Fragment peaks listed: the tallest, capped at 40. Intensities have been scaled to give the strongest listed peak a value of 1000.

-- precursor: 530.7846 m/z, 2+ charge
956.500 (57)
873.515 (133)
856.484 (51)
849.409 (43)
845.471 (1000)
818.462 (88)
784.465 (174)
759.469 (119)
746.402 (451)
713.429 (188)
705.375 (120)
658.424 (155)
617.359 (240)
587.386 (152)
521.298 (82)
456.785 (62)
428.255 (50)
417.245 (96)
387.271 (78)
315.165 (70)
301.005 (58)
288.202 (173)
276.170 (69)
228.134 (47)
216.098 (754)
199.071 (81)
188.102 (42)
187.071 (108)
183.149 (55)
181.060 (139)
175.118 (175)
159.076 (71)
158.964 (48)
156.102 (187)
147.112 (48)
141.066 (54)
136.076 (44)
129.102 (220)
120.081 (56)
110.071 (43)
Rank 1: SQVEK(lac)ELR
Reliability: fairly high
Lower-ranked matches: nothing close
Modifications: lactylation on K5
Theoretical neutral mass: 1059.5560 Da
Annotation: 845.47 is y6 | 216.10 is b2 | 746.40 is y5 | 617.36 is y4 | 175.12 is y1 | 288.20 is y2 | 417.25 is y3 | 199.07 is b2-NH3 | 315.17 is b3 | 956.50 is y7-NH3 | 228.13 is internal QV | 188.10 is a2

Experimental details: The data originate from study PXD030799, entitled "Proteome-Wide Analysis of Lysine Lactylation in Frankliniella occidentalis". The sample was sourced from Frankliniella sp. BIOUG14947-G11. Recorded for this sample: material: whole insect; extract: anti-lactyllysine immunoaffinity enrichment. Proteolysis: trypsin. Mass spectrometer: Q Exactive HF. Fragmentation method: HCD.